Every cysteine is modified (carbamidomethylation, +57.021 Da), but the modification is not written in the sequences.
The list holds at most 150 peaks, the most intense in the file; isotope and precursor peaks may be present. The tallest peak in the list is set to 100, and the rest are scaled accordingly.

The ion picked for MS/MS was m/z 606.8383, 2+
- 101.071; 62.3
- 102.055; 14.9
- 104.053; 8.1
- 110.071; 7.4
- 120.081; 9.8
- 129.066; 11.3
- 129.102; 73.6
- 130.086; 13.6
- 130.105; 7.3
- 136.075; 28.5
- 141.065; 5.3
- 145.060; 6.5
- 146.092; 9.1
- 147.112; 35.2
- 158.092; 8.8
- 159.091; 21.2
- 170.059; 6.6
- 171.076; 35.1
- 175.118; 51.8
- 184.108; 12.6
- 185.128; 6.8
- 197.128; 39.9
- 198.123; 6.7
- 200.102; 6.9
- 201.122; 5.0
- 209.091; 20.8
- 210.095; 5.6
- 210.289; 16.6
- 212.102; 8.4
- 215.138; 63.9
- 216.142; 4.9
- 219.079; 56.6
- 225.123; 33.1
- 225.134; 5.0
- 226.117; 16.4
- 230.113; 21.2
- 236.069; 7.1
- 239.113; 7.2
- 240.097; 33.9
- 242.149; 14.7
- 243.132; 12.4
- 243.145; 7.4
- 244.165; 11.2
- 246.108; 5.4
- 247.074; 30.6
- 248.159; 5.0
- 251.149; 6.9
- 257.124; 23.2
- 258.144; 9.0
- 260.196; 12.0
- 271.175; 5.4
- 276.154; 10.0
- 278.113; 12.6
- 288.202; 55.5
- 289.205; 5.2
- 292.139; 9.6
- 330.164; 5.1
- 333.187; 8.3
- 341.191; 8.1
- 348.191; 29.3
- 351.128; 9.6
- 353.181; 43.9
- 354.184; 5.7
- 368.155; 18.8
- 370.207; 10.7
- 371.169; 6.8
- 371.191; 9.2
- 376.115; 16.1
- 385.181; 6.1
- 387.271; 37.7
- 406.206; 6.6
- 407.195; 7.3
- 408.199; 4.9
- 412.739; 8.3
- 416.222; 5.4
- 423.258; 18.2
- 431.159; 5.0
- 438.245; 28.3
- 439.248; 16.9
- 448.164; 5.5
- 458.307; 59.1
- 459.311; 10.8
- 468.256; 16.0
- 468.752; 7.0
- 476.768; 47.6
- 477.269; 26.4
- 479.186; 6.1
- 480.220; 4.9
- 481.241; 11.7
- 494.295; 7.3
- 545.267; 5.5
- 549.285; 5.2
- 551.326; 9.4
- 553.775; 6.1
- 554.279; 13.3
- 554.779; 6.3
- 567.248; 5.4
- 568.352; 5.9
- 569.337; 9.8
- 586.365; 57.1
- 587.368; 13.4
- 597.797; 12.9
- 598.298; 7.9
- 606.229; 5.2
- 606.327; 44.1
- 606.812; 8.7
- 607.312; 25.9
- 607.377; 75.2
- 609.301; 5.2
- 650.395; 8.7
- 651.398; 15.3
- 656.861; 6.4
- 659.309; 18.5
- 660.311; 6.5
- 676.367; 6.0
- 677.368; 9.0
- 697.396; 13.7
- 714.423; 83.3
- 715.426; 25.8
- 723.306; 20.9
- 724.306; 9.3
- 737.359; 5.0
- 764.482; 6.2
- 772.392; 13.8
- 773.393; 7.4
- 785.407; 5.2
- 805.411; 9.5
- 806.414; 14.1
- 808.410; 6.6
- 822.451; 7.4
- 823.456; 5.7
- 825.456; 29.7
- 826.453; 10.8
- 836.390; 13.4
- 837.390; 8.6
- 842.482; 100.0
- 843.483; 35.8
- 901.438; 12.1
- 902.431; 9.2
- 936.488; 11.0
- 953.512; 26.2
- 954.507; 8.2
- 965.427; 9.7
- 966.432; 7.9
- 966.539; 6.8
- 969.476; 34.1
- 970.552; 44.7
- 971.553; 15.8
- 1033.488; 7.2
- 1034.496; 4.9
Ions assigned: 101.07 [immonium Q], 102.06 [a1], 158.09 [y1-NH3], 175.12 [y1], 215.14 [a2], 216.14 [a2 isotope], 225.12 [b2-H2O], 243.13 [b2], 271.18 [y2-NH3], 288.20 [y2], 289.21 [y2 isotope], 353.18 [b3-H2O], 354.18 [b3-H2O isotope], 370.21 [LQQ internal], 371.19 [b3], 385.18 [QQQ internal], 387.27 [y3], 458.31 [y4], 459.31 [y4 isotope], 481.24 [b4-H2O], 569.34 [y5-NH3], 586.37 [y5], 587.37 [y5 isotope], 609.30 [b5-H2O], 697.40 [y6-NH3], 714.42 [y6], 715.43 [y6 isotope], 737.36 [b6-H2O], 825.46 [y7-NH3], 826.45 [y7-NH3 isotope], 842.48 [y7], 843.48 [y7 isotope], 953.51 [y8-NH3], 954.51 [y8-NH3 isotope]
Rank 1: ELQQQQAVLR
Reliability: almost certain
PTMs: none
Molecular formula: C51H89N17O17
Theoretical neutral mass: 1211.6622 Da
Mass error: -0.2 ppm
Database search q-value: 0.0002
Protein: Heterogeneous nuclear ribonucleoprotein D-like isoform X1 (LOC116293308, A0A6P8HNI8)
Residues: 197-206
Residues whose order the peaks leave open: E1-L2

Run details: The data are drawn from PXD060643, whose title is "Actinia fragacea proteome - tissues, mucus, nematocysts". The specimen is from Actinia fragacea. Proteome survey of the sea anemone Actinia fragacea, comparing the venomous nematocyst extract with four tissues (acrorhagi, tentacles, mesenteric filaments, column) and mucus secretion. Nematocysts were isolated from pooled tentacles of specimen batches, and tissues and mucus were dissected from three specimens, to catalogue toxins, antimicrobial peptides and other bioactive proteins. Recorded for this sample: material: nematocysts; extract: SDT buffer protein extract, trypsin digest. The peptides result from digestion with trypsin. Mass spectrometer used: Q Exactive HF.